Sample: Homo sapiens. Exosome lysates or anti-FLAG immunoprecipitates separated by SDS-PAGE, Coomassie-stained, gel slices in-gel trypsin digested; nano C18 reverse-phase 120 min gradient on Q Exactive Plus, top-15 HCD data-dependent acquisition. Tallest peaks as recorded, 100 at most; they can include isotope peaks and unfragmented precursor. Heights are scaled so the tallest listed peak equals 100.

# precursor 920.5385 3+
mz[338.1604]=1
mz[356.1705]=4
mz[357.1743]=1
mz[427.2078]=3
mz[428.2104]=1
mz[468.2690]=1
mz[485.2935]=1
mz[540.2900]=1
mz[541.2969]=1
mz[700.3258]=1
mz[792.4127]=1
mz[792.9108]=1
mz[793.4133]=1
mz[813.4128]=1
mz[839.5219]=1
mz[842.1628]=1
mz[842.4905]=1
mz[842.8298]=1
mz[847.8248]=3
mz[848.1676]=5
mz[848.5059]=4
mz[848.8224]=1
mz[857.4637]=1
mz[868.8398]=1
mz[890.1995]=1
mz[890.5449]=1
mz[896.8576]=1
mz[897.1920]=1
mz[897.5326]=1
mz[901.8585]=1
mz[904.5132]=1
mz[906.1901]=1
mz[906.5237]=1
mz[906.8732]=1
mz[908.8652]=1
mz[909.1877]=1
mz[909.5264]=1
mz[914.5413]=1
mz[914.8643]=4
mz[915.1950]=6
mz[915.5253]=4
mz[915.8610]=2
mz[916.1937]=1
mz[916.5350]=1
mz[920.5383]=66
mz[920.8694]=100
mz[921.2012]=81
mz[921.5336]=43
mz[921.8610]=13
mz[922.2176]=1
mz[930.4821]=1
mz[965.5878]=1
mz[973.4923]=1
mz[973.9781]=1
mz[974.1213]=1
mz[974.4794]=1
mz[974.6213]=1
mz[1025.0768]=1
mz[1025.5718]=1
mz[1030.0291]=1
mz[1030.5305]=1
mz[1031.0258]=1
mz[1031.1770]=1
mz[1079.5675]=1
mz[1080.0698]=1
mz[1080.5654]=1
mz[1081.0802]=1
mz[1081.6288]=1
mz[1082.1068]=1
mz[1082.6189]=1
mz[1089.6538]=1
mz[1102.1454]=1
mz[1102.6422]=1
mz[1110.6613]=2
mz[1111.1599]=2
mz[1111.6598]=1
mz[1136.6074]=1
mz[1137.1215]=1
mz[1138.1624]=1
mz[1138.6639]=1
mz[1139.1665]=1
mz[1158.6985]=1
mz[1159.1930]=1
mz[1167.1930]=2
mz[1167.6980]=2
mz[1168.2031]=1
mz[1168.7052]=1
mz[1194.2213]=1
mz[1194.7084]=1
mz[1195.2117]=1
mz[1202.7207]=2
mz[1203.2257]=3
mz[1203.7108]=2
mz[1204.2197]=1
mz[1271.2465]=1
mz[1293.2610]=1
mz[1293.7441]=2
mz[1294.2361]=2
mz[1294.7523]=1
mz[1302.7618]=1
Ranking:
#1 AFHALC(cam)LGSGGLRLALGLLQLLPGRR	confident, 99%
PTMs: carbamidomethylation on C6 | Chemical formula: C124H211N39O30S | Calculated mass: 2758.5905 Da | Explained intensity: 90% | Bonds covered: 13 of 25 | Organism: Homo sapiens | Residues the ladder does not order: G8-L18, P23-R25
Marked peaks: 338.16 b3-H2O, 356.17 b3, 357.17 b3 isotope, 427.21 b4, 428.21 b4 isotope, 468.27 y4-NH3, 485.29 y4, 540.29 b5, 541.30 b5 isotope, 700.33 b6, 813.41 b7, 839.52 y7, 847.82 y24+++, 848.17 y24+++ isotope, 848.51 y24+++ 2nd isotope, 896.86 y25+++, 897.19 y25+++ isotope, 897.53 y25+++ 2nd isotope, 904.51 b18++, 914.54 p-H2O+++, 914.86 p-NH3+++, 915.20 p-NH3+++ isotope, 915.53 p-NH3+++ 2nd isotope, 915.86 p-NH3+++ 3rd isotope, 920.54 p+++, 920.87 p+++ isotope, 921.20 p+++ 2nd isotope, 921.53 p+++ 3rd isotope, 965.59 y19-NH3++, 974.12 y19++, 974.62 y19++ isotope, 1025.08 b20++, 1025.57 b20++ isotope, 1081.63 b21++, 1102.15 y21-NH3++, 1102.64 y21-NH3++ isotope, 1110.66 y21++, 1111.16 y21++ isotope, 1111.66 y21++ 2nd isotope, 1138.16 b22++, 1138.66 b22++ isotope, 1139.17 b22++ 2nd isotope, 1158.70 y22-NH3++, 1159.19 y22-NH3++ isotope, 1167.19 y22++, 1167.70 y22++ isotope, 1168.20 y22++ 2nd isotope, 1168.71 y22++ 3rd isotope, 1194.22 y23-NH3++, 1194.71 y23-NH3++ isotope, 1195.21 y23-NH3++ 2nd isotope, 1202.72 y23++, 1203.23 y23++ isotope, 1203.71 y23++ 2nd isotope, 1204.22 y23++ 3rd isotope, 1271.25 y24++, 1293.26 b25++, 1293.74 b25++ isotope, 1294.24 b25++ 2nd isotope, 1294.75 b25++ 3rd isotope